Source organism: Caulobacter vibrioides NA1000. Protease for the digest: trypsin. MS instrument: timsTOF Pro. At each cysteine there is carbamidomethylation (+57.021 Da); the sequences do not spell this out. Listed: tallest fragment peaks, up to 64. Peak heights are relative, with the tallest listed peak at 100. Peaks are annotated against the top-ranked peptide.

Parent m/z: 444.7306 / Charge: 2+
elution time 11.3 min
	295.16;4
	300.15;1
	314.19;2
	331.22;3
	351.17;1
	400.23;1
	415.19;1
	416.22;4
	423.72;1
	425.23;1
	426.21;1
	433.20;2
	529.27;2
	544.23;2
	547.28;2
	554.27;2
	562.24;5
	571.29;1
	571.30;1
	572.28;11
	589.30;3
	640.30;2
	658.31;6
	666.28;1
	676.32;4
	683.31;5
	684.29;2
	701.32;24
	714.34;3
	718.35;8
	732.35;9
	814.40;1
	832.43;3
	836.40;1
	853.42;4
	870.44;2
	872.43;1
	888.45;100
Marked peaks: precursor (888.45), y5-NH3 (701.32), y4-NH3 (572.28), y5 (718.35), y6++ (416.22), y4++ (295.16), b6 (714.34), y4 (589.30), y2 (331.22), y2-NH3 (314.19), int(EEER) (544.23), b3 (300.15), y5-NH3++ (351.17), y6-NH3 (814.40), y4-H2O (571.30), int(EER) (415.19)
Ranking:
1. GLEEERR (confident)
Chemical formula: C35H61N13O14 | Calculated monoisotopic mass: 887.4461 Da | Mass error: +0.6 ppm | Cleavages seen: 5 of 6 | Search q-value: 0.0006 | Organism: Caulobacter vibrioides | Measured neutral mass: 887.447 Da